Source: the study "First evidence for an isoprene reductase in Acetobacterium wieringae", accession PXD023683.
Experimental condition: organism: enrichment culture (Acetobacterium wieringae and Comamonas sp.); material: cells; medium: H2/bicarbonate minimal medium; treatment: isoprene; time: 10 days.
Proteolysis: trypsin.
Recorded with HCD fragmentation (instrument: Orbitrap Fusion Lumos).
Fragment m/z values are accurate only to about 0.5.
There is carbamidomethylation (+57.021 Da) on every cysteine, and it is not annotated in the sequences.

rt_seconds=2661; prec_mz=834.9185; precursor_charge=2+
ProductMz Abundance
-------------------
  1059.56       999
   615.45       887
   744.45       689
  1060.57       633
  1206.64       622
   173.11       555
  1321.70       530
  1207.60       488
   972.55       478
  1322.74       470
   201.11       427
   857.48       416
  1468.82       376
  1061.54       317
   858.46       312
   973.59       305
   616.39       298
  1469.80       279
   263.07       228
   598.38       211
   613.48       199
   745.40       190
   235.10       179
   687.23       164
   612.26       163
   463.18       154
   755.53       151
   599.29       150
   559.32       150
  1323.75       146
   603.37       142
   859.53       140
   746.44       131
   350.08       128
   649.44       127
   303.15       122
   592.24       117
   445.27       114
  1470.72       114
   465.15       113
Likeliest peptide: SIFDFSDIEPMLVR (99%)
Mods: none
Molecular formula: C76H117N17O23S
Error: -0.3 ppm
Matched intensity: 74%
Bond coverage: 8 of 13
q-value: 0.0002
Precursor neutral mass: 1667.822 Da
Fragment matches: 173.11 -> a2, 201.11 -> b2, 445.27 -> b4-H2O, 463.18 -> b4, 592.24 -> b5-H2O, 598.38 -> y5-NH3, 615.45 -> y5, 616.39 -> y5 13C, 744.45 -> y6, 745.40 -> y6 13C, 857.48 -> y7, 972.55 -> y8, 973.59 -> y8 13C, 1059.56 -> y9, 1060.57 -> y9 13C, 1206.64 -> y10, 1207.60 -> y10 13C, 1321.70 -> y11, 1322.74 -> y11 13C, 1468.82 -> y12, 1469.80 -> y12 13C